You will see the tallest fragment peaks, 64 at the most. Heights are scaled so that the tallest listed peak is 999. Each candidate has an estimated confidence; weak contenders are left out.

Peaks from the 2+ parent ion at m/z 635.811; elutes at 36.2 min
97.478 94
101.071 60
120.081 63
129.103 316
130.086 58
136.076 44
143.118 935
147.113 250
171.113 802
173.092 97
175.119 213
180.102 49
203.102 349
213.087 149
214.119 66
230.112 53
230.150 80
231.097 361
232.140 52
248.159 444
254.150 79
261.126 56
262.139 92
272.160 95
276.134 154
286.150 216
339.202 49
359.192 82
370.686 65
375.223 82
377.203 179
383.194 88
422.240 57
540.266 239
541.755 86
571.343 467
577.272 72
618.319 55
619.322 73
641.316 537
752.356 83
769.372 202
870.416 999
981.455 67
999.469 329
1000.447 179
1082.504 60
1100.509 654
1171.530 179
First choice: VATETQTYETK, probability 99%
Mods: none | Chemical formula: C54H87N13O22 | Monoisotopic mass: 1269.6089 Da | Bonds covered: 9 of 10 | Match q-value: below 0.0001 | Protein: Signal transduction protein MDG1 (MDG1, P53885)
Matched peaks:
97.478 94 unassigned
101.071 60 Q immonium
120.081 63 unassigned
129.103 316 y1-H2O
130.086 58 y1-NH3
136.076 44 Y immonium
143.118 935 a2
147.113 250 y1
171.113 802 b2
173.092 97 internal-AT
175.119 213 unassigned
180.102 49 unassigned
203.102 349 internal-TE-CO
213.087 149 internal-TE-H2O
214.119 66 unassigned
230.112 53 internal-TQ
230.150 80 y2-H2O
231.097 361 internal-TE
232.140 52 unassigned
248.159 444 y2
254.150 79 b3-H2O
261.126 56 unassigned
262.139 92 unassigned
272.160 95 b3
276.134 154 unassigned
286.150 216 unassigned
339.202 49 unassigned
359.192 82 y3-H2O
370.686 65 unassigned
375.223 82 unassigned
377.203 179 y3
383.194 88 b4-H2O
422.240 57 unassigned
540.266 239 y4
541.755 86 y9-H2O++
571.343 467 unassigned
577.272 72 y10-H2O++
618.319 55 unassigned
619.322 73 unassigned
641.316 537 y5
752.356 83 unassigned
769.372 202 y6
870.416 999 y7
981.455 67 y8-H2O
999.469 329 y8
1000.447 179 unassigned
1082.504 60 y9-H2O
1100.509 654 y9
1171.530 179 unassigned

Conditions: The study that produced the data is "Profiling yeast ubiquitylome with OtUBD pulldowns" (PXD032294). The sample derives from Saccharomyces cerevisiae. Recorded for this sample: material: whole cell lysate, affinity pulldown eluate; medium: YPD; time: mid-exponential phase. Protein cleavage by trypsin. Recorded on Q Exactive.